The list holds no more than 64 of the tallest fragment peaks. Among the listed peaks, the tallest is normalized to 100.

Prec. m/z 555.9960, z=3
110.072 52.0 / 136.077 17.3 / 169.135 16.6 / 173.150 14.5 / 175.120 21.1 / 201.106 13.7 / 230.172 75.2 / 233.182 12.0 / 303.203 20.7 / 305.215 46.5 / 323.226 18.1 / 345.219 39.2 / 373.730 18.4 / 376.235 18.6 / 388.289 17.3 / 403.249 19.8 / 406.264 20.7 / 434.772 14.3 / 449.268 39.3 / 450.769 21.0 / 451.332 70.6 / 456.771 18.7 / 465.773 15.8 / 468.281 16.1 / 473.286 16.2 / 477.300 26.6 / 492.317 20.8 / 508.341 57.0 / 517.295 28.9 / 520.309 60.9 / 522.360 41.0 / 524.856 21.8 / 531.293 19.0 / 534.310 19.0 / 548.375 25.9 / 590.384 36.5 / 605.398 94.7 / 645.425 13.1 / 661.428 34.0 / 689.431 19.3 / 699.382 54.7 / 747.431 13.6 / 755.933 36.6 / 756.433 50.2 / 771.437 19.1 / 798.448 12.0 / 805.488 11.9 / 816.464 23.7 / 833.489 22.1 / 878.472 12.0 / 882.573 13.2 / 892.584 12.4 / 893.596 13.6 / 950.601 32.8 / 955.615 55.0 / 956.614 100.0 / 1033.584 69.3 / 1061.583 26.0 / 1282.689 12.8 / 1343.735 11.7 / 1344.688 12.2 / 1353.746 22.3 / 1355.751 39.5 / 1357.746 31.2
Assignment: (tmtpro)-RLDGSPMPGK(tmtpro)
P(correct): 99%
Formula: C60[13C]14H126N16[15N]4O20S
Calculated mass: 1664.9529 Da
Mass error: +8.0 ppm
Share of listed intensity explained: 29%
Order not shown by the fragments: R1-D3, G9-K10
Annotation: 605.398: y3, 1033.584: a7, 508.341: y2, 305.215: cleaved tag, 345.219: b3^2, 661.428: a3, 1061.583: b7, 816.464: b5-NH3, 833.489: b5, 303.203: y3^2, 689.431: b3, 531.293: b7^2, 456.771: b6-H2O^2, 373.730: b4^2, 465.773: b6^2, 805.488: a5

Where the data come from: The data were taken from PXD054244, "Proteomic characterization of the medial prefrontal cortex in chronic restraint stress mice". The sample under study is from Mus musculus. Sample details: material: medial prefrontal cortex. The enzyme used for digestion was trypsin. MS used: Orbitrap Fusion Lumos.